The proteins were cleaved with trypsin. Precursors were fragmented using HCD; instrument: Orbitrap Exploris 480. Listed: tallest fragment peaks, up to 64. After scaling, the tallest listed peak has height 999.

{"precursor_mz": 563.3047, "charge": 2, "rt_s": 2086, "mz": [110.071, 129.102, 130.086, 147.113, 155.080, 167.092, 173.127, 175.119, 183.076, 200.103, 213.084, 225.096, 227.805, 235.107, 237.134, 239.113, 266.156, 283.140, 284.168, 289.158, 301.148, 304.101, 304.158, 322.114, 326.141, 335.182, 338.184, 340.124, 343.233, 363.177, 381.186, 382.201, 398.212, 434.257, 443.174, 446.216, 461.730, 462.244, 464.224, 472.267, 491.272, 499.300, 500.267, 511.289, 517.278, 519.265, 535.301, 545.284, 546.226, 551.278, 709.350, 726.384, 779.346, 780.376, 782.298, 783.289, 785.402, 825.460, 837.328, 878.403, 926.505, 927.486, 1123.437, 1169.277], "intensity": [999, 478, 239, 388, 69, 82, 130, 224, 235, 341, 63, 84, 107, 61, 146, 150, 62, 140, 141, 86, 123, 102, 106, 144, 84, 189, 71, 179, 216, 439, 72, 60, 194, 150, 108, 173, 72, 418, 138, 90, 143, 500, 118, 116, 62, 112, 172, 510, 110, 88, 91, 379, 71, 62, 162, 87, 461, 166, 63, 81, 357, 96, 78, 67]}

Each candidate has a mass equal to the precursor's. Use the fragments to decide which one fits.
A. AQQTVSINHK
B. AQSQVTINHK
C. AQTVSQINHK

C. b and y ions matched: 6 for A, 6 for B and 9 for C.

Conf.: very strong, 99%
Assignments:
- 147.113: y1
- 284.168: y2
- 398.212: y3
- 511.289: y4
- 726.384: y6
- 825.460: y7
- 926.505: y8
- 200.103: b2
- 301.148: b3
- 129.102: y1-H2O
- 130.086: y1-NH3
- 381.186: y3-NH3
- 709.350: y6-NH3
- 519.265: y9-NH3²⁺
- 183.076: b2-NH3
- 283.140: b3-H2O
- 382.201: b4-H2O
- 110.071: imm H